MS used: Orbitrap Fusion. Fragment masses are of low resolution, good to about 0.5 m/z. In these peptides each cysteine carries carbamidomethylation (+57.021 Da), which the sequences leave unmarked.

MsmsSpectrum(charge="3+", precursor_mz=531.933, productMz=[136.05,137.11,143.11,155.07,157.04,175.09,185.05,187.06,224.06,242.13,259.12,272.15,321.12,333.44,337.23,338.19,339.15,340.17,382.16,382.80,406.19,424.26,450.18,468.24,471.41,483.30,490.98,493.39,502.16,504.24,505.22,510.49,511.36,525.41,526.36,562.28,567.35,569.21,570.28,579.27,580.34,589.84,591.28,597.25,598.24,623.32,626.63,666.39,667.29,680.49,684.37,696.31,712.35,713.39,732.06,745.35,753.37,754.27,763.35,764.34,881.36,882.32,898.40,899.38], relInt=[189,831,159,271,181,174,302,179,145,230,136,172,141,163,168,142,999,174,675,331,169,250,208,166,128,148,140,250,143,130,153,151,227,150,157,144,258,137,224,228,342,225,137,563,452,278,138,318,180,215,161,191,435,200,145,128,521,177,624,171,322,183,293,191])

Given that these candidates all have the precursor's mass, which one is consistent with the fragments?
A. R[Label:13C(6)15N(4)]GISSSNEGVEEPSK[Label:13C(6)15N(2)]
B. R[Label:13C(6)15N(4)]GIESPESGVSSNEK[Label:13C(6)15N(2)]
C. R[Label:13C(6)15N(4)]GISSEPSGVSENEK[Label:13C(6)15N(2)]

The answer is A. Matches among the b and y ions: 16 for A, 4 for B and 9 for C.

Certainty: high, 99%
Fragment matches:
- y1-H2O+, 137.11
- y1+, 155.07
- b2+ or y2-H2O+, 224.06
- y2+, 242.13
- b3+, 337.23
- y3+, 339.15
- b4-H2O+, 406.19
- b4+, 424.26
- y4-H2O+ or b9++, 450.18
- y4+, 468.24
- a5+, 483.30
- b5+, 511.36
- a6+, 570.28
- y5-H2O+, 579.27
- y5+, 597.25
- y6+, 696.31
- b7+, 712.35
- b7+ M+1, 713.39
- y7+, 753.37
- y7+ M+1, 754.27
- b9+, 898.40
- b9+ M+1, 899.38